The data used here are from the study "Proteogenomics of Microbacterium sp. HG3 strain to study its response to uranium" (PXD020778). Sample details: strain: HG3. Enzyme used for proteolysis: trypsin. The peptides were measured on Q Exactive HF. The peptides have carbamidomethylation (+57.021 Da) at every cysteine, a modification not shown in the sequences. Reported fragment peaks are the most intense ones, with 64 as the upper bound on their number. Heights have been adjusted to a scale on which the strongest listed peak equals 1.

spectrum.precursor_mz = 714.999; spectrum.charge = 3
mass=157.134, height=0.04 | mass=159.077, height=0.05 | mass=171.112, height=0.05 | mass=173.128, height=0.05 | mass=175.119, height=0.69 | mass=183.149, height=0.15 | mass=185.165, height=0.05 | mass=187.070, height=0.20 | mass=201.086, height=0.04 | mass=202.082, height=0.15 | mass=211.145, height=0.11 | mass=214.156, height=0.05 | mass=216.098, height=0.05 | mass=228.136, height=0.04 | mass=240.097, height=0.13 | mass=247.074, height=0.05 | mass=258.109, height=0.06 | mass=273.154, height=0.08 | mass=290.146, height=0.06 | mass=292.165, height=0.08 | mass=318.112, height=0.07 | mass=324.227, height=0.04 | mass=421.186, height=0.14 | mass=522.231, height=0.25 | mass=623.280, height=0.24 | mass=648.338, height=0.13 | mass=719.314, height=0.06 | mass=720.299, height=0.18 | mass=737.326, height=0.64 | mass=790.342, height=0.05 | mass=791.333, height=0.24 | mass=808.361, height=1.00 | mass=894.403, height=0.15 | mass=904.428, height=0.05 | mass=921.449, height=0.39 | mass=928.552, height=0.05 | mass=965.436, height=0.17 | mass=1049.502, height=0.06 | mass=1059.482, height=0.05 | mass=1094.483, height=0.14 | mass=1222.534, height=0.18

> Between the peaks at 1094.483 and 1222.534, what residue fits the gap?
The step is 128.051; glutamine (Q) has residue mass 128.059 and matches it.

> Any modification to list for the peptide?
Modifications to report: none.

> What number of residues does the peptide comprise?
Peptide length = 19 residues.

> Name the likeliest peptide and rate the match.
YKGLGEMDAEQLANTTMDR (firm)

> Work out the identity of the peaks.
159.08 int GE-CO, 171.11 int GL, 175.12 y1, 187.07 int GE, 201.09 int AE, 216.10 int NT, 228.14 int GLG, 240.10 int EQ-H2O, 247.07 int MD, 258.11 int EQ, 290.15 y2, 292.17 b2, 318.11 int GEM, 421.19 y3, 522.23 y4, 623.28 y5, 648.34 b6, 719.31 y6-H2O, 720.30 y6-NH3, 737.33 y6, 790.34 y7-H2O, 791.33 y7-NH3, 808.36 y7, 894.40 b8, 921.45 y8, 965.44 b9, 1049.50 y9, 1094.48 b10, 1222.53 b11

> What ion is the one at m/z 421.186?
The ion at m/z 421.186 is y3, corresponding to the last 3 residues (MDR), charge 1+.